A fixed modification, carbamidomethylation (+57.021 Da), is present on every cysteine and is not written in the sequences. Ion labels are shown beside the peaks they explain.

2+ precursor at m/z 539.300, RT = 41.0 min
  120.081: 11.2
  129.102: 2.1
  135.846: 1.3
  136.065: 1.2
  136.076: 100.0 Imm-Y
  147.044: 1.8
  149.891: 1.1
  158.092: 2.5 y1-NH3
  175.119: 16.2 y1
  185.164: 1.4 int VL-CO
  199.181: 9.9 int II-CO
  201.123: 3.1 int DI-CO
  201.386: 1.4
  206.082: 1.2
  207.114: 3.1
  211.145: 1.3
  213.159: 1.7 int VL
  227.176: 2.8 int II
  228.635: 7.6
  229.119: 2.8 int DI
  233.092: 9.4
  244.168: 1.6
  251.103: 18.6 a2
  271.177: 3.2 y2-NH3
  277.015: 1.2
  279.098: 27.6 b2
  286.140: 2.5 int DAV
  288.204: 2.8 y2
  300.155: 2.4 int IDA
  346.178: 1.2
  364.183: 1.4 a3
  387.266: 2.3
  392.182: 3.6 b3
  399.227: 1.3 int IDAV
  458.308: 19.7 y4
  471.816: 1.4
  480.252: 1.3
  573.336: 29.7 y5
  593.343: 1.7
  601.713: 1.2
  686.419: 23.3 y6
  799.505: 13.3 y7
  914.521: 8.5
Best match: YDIIDAVLR
P(correct): 99%
Alternative assignments: -
PTMs: none; Intensity explained: 82%; Backbone bonds with an ion: 6 of 8; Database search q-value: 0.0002; Precursor neutral mass: 1076.585 Da; Residues whose order the peaks leave open: Y1-D2, A6-V7

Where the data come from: The proteins were cleaved with trypsin. Fragment spectra were generated by HCD and measured on Q Exactive HF.